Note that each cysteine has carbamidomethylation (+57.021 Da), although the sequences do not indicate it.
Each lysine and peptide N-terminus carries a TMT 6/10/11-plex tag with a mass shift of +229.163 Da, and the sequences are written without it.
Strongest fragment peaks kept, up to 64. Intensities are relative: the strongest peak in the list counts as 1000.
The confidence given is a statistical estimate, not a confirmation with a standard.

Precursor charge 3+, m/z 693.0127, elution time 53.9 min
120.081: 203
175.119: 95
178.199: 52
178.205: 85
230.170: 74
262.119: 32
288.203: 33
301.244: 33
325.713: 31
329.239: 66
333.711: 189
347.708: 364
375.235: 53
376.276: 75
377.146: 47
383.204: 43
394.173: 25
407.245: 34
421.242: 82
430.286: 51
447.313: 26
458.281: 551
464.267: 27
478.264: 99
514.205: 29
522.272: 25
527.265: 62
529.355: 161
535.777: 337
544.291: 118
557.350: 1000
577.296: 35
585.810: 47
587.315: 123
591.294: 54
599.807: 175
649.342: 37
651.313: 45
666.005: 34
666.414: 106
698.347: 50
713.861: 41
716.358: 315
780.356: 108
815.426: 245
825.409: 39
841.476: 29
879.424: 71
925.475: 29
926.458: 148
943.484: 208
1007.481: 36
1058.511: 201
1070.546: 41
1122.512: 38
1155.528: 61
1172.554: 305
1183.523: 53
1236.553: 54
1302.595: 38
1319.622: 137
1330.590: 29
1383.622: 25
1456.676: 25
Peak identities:
175.12	y1
288.20	y2
375.24	y3
522.27	y4
651.31	y5
780.36	y6
879.42	y7
1007.48	y8
1122.51	y9
1236.55	y10
1383.62	y11
329.24	b1
458.28	b2
557.35	b3
347.71	b4++
841.48	b5
421.24	b5++
478.26	b6++
1070.55	b7
535.78	b7++
599.81	b8++
649.34	b9++
713.86	b10++
587.32	y5-CH4SO
716.36	y6-CH4SO
815.43	y7-CH4SO
943.48	y8-CH4SO
1058.51	y9-CH4SO
1172.55	y10-CH4SO
1319.62	y11-CH4SO
1456.68	y12-CH4SO
527.27	b7-NH3++
591.29	b8-NH3++
301.24	a1
430.29	a2
529.36	a3
262.12	internal-FN
377.15	internal-FND
514.21	internal-HFND
120.08	imm F
230.17	intact tag
Possible identities:
* VEVHFNDQVEEM[Oxidation]SIR (0.99)
PTMs: oxidation on M12
Chemical formula: C86[13C]4H142N23[15N]O30S
Explained intensity: 81%
Bond coverage: 14 of 14
Protein: Tubulin-specific chaperone cofactor E-like protein (Tbcel, Q8C5W3)
Position in protein: 346-360
Stretches of unproven order: none

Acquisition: Sample organism: Mus musculus. The sample: run type: fraction series; material: liver; genotype: Hlcs floxed; time: 24 h fasted; tmt mix: eGFP-injected control and iCre-injected Hlcs liver knockout; fraction: 21. Digested with trypsin. The measurements used Orbitrap Fusion Lumos as the mass spectrometer and HCD for fragmentation.